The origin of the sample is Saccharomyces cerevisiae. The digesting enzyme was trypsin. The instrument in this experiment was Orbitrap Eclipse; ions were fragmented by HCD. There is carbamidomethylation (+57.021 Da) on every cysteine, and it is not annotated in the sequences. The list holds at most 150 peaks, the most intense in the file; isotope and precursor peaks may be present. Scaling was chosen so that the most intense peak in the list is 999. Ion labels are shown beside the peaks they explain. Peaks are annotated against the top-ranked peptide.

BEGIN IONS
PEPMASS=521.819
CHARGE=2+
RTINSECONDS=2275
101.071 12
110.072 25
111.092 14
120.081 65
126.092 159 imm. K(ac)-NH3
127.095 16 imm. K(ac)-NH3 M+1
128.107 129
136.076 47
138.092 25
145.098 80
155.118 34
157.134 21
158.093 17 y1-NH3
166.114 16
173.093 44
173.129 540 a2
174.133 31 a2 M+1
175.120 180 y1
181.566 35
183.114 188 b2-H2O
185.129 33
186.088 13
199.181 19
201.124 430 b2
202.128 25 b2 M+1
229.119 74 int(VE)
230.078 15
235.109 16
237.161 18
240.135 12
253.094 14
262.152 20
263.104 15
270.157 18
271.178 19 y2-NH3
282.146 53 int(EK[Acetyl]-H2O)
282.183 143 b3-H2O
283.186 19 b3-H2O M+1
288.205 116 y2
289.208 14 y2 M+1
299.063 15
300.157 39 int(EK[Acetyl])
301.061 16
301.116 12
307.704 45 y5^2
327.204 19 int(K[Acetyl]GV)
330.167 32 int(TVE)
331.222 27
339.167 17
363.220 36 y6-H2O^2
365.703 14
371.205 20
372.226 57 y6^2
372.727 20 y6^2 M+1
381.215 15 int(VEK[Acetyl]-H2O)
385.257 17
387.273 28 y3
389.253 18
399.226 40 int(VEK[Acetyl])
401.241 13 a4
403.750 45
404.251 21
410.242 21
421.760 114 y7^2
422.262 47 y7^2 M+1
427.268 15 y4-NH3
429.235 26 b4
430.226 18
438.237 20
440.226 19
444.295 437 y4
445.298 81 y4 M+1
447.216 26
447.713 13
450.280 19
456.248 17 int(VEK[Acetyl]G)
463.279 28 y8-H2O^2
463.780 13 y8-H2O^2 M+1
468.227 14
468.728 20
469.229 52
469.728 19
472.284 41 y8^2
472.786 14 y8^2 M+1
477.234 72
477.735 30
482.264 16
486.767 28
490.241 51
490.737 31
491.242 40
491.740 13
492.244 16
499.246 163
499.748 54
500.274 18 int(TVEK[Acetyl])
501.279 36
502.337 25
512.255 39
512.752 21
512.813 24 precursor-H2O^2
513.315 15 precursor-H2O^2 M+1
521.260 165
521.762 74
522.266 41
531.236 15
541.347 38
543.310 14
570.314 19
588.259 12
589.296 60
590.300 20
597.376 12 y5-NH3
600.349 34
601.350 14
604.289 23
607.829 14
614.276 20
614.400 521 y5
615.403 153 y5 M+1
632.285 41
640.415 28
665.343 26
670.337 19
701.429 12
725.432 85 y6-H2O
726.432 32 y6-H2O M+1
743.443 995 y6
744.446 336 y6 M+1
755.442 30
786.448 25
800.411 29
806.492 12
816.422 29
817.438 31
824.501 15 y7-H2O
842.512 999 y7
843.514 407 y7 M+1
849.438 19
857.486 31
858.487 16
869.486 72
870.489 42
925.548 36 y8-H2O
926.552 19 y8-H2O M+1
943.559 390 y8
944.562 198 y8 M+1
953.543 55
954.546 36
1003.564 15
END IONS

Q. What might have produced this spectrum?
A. VTVEK[Acetyl]GVLR - secure

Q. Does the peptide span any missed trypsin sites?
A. Missed sites: 0.

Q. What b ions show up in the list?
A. b2 and b4.

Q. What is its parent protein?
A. Regulation of enolase protein 1 (REE1, P40893), residues 131 to 139.

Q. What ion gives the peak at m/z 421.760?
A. m/z 421.760 is due to y7^2, that is, the last 7 residues (VEKGVLR), charge 2+.